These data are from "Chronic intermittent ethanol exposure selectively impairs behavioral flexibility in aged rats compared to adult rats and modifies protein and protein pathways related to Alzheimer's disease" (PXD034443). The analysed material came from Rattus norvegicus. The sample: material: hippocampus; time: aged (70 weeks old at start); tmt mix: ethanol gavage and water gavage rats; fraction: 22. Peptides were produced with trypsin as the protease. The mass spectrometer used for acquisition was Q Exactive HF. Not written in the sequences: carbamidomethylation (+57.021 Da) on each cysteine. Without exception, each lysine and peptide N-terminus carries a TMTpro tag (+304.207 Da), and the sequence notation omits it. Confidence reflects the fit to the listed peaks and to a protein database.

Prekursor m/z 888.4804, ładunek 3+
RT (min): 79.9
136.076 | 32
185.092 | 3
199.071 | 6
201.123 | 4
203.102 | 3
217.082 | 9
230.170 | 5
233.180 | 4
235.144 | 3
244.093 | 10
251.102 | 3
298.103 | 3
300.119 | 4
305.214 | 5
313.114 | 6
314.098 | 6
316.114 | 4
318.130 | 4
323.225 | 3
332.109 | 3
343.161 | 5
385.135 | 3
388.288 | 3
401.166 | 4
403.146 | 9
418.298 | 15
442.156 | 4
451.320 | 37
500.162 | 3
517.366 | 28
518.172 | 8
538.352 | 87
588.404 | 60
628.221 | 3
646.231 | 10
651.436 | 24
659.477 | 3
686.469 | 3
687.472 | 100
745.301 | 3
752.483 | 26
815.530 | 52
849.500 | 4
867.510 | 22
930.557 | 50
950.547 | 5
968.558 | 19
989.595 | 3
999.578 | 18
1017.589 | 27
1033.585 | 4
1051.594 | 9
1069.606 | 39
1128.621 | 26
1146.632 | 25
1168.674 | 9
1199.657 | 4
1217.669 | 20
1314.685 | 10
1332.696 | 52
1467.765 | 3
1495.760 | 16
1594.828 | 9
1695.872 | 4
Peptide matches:
1. LVAVQDSEADYVTTDTLSK (0.99)
Modifications: only the fixed ones; Explained intensity: 93%; Bonds covered: 18 of 18; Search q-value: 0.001; Species: Rattus norvegicus; Measured neutral mass: 2662.419 Da
Fragment matches: 451.320 = y1+ +K, 538.352 = y2+ +S, 651.436 = y3+ +L, 752.483 = y4+ +T, 867.510 = y5+ +D, 968.558 = y6+ +T, 1069.606 = y7+ +T, 1168.674 = y8+ +V, 418.298 = b1+ +L, 517.366 = b2+ +V, 588.404 = b3+ +A, 687.472 = b4+ +V, 815.530 = b5+ +Q, 930.557 = b6+ +D, 1017.589 = b7+ +S, 1146.632 = b8+ +E, 1217.669 = b9+ +A, 1332.696 = b10+ +D, 1495.760 = b11+ +Y, 1594.828 = b12+ +V, 1695.872 = b13+ +T, 849.500 = y5-H2O+, 950.547 = y6-H2O+, 1051.594 = y7-H2O+, 999.578 = b7-H2O+, 1128.621 = b8-H2O+, 1199.657 = b9-H2O+, 1314.685 = b10-H2O+, 659.477 = a4+, 989.595 = a7+, 1467.765 = a11+, 185.092 = internal TT-H2O, 199.071 = internal SE-H2O, 201.123 = internal VT, 203.102 = internal TT, 217.082 = internal SE, 244.093 = internal QD, 298.103 = internal EAD-H2O, 300.119 = internal TTD-H2O, 314.098 = internal DSE-H2O, 316.114 = internal EAD, 318.130 = internal TTD, 332.109 = internal DSE, 343.161 = internal VQD, 403.146 = internal DSEA, 136.076 = imm(Y), 305.214 = whole tag